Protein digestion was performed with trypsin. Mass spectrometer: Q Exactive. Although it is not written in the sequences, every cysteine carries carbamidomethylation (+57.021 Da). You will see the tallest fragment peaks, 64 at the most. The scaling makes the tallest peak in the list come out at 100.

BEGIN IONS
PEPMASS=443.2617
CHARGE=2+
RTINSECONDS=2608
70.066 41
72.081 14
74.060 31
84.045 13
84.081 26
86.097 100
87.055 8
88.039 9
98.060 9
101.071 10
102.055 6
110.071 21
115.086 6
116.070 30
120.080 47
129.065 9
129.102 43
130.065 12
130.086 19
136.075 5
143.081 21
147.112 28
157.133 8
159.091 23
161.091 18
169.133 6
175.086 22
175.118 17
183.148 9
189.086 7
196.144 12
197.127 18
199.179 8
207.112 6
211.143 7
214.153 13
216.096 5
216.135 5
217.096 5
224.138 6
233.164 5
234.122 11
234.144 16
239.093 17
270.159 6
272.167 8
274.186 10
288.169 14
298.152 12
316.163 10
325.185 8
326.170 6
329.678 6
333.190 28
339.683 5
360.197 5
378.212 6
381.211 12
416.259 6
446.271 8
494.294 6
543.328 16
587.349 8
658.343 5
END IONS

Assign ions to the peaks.
70.066: imm(P) | 74.060: imm(T) | 84.045: imm(Q-17) | 84.081: imm(K-17) | 86.097: imm(L/I) | 101.071: a1 | 129.102: y1-18 | 130.086: y1-17 | 147.112: y1 | 159.091: imm(W) | 214.153: a2 | 224.138: b2-18 | 272.167: y4^2 | 316.163: y2-17 | 325.185: b3-18 | 326.170: b3-17 | 333.190: y2 | 446.271: y3 | 543.328: y4

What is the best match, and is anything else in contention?
QITPIWK
Conf.: 95%

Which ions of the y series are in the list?
y1, y2, y3 and y4.